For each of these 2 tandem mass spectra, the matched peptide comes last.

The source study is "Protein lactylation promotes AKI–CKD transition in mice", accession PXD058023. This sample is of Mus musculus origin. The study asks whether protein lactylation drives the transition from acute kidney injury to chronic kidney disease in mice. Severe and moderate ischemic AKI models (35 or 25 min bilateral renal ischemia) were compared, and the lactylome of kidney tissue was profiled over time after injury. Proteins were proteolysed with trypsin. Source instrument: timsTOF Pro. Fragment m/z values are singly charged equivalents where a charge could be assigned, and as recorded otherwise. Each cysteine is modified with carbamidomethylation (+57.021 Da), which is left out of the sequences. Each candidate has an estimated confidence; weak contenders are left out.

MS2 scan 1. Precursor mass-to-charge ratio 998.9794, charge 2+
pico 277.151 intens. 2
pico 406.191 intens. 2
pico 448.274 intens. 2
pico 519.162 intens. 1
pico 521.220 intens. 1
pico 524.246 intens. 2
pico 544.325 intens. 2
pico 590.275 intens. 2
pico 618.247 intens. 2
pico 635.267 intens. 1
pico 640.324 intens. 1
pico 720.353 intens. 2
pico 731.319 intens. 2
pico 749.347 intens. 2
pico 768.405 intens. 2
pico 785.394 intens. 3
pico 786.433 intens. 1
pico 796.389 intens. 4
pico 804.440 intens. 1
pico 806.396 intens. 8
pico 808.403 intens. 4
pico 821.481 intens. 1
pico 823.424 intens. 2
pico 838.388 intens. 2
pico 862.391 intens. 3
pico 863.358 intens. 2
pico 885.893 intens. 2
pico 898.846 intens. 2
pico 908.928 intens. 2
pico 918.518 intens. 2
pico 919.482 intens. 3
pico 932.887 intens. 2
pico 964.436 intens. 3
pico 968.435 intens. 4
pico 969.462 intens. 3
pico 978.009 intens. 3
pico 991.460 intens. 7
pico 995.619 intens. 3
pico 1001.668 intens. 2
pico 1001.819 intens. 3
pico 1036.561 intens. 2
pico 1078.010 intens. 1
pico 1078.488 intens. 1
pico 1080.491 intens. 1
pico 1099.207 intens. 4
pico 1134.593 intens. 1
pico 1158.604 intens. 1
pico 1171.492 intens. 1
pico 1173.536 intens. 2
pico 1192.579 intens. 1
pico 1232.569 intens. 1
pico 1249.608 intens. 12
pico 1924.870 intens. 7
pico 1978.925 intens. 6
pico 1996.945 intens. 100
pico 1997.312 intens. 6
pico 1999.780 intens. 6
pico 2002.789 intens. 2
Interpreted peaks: 1996.945 = prec | 1249.608 = y(10) | 806.396 = y(6) | 796.389 = y(13)^2 | 919.482 = y(7) | 862.391 = b(7) | 277.151 = b(2) | 1173.536 = b(10)-H2O | 731.319 = b(6)-NH3 | 908.928 = y(15)-NH3^2 | 406.191 = b(3) | 1232.569 = y(10)-NH3 | 1078.488 = b(9) | 521.220 = b(4)
What it could be:
#1 YLEDQVNTDLPYEIER: 0.90
Elemental formula: C88H133N21O32; Explained intensity: 56%; Protein's organism: Mus musculus

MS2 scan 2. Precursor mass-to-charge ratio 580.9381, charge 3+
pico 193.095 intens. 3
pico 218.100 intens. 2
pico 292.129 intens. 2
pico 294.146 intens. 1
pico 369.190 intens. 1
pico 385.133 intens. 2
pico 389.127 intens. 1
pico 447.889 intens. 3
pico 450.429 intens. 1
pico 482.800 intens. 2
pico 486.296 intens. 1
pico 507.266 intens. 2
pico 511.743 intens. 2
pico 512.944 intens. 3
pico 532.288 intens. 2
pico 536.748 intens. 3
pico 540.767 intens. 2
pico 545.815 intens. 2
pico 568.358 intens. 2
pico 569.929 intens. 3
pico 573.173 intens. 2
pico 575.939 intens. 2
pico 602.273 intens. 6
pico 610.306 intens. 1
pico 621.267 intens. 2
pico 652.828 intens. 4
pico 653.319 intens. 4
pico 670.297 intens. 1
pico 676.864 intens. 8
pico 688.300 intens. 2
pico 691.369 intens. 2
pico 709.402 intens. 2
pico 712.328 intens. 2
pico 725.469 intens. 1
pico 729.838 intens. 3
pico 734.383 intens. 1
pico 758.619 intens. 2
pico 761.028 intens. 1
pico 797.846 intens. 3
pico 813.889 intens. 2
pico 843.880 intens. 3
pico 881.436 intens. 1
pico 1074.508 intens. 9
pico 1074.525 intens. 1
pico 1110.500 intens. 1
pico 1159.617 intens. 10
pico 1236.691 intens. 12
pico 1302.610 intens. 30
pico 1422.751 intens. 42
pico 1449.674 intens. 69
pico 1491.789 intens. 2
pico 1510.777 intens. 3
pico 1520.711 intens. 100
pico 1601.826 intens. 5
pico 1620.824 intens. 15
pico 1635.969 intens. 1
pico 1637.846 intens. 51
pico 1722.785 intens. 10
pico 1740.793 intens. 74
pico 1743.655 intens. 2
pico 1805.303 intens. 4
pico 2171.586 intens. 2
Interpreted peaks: 1520.711 = y(12) | 1740.793 = prec | 1449.674 = y(11) | 1302.610 = y(10) | 602.273 = y(9)^2 | 536.748 = y(8)^2 | 193.095 = a(2) | 797.846 = b(13)^2 | 292.129 = b(3)
What it could be:
#1 GYAFVMYCHKHEAK: 0.90
Elemental formula: C79H113N21O20S2; Explained intensity: 54%; Protein's organism: Mus musculus